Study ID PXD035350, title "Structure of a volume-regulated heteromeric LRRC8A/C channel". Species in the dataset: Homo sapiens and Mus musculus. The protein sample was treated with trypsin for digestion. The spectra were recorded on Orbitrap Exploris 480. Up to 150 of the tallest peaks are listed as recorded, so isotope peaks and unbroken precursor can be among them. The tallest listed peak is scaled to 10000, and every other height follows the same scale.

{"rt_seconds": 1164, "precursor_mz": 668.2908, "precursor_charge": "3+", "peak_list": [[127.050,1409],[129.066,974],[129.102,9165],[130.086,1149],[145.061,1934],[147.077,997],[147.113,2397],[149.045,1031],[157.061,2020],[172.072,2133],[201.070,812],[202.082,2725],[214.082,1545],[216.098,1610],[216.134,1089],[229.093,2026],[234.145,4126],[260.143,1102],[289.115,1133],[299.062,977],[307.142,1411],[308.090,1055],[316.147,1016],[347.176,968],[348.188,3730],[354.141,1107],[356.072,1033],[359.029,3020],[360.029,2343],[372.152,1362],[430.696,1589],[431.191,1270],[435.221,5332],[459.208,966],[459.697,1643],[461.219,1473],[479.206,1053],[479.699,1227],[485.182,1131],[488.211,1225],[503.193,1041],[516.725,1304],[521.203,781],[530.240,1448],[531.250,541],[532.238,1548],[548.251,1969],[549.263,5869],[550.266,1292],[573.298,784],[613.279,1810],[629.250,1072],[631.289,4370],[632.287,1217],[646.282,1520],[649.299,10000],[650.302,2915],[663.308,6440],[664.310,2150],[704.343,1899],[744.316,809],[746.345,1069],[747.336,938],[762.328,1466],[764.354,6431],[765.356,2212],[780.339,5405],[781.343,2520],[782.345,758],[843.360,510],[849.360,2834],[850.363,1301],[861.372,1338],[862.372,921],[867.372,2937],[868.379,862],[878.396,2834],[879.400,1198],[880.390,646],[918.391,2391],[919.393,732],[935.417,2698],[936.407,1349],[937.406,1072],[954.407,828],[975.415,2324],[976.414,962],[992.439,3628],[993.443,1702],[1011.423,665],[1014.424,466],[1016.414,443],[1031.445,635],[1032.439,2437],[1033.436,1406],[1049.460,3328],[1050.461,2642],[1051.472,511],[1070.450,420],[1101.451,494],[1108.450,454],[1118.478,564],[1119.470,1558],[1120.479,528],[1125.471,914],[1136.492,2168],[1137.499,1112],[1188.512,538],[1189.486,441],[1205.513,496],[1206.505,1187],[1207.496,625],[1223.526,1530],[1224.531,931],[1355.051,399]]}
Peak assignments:
649.299	b7
129.102	y1-H2O
663.308	y6
764.354	y7
549.263	y5
780.339	b8
435.221	y4
631.289	b7-H2O
234.145	y2
348.188	y3
992.439	y10
1049.460	y11
867.372	b9
650.302	b7 isotope
849.360	b9-H2O
878.396	y8
202.082	int. NS
935.417	y9
1050.461	y11 isotope
781.343	b8 isotope
1032.439	y11-NH3
147.113	y1
918.391	y9-NH3
975.415	y10-NH3
765.356	y7 isotope
1136.492	y12
664.310	y6 isotope
172.072	int. GN
229.093	int. NN
548.251	b6
145.061	int. SG
993.443	y10 isotope
459.697	y9-NH3 2+
216.098	int. NT
430.696	y8-H2O 2+
1119.470	y12-NH3
532.238	y5-NH3
1223.526	y13
646.282	y6-NH3
461.219	b5
762.328	b8-H2O
530.240	b6-H2O
127.050	int. SG-H2O
1033.436	y11-NH3 isotope
861.372	y8-NH3
516.725	y11-NH3 2+
850.363	b9-H2O isotope
550.266	y5 isotope
431.191	y8-NH3 2+
488.211	y10-NH3 2+
632.287	b7-H2O isotope
879.400	y8 isotope
1206.505	y13-NH3
130.086	y1-NH3
289.115	int. SNS
1137.499	y12 isotope
260.143	b2
216.134	y2-H2O
746.345	y7-H2O
316.147	b7-H2O 2+
347.176	b3
459.208	y9-H2O 2+
976.414	y10-NH3 isotope
1224.531	y13 isotope
862.372	y8-NH3 isotope
1125.471	b13
868.379	b9 isotope
954.407	b10
782.345	b8 2nd isotope
919.393	y9-NH3 isotope
1011.423	b11
1031.445	y11-H2O
1118.478	y12-H2O
531.250	y5-H2O
1120.479	y12-NH3 isotope
1051.472	y11 2nd isotope
1205.513	y13-H2O
1108.450	b13-NH3
Best hit: KMSGGSTMSSGGGNTNNSNSK
ID confidence: 99%
Other candidates: -
Modifications: none
Chemical formula: C74H127N27O34S2
Calculated monoisotopic mass: 2001.8480 Da
Explained intensity: 81%
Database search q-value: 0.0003
Order taken from the database: K1-M2